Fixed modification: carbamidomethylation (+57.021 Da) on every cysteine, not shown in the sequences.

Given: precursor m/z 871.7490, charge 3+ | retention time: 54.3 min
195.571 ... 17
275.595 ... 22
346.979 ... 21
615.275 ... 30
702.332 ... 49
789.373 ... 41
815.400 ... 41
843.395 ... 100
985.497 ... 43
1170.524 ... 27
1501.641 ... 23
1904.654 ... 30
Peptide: RDDGQASIPTEISGNSPVSPNTQDK
Probability: 60%
Annotation:
195.571 ... 17 "?"
275.595 ... 22 "?"
346.979 ... 21 "?"
615.275 ... 30 "?"
702.332 ... 49 "y6"
789.373 ... 41 "y7"
815.400 ... 41 "a8"
843.395 ... 100 "b8"
985.497 ... 43 "y9"
1170.524 ... 27 "b11"
1501.641 ... 23 "?"
1904.654 ... 30 "?"

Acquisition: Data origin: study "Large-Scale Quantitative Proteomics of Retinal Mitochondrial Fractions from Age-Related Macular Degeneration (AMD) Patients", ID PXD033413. Material from Homo sapiens was analysed. Sample conditions: material: retinal pigment epithelium, organelle-enriched fraction; clinical group: no AMD (Minnesota Grading System stage 1). Proteins were proteolysed with trypsin. The data come from Orbitrap Fusion Lumos.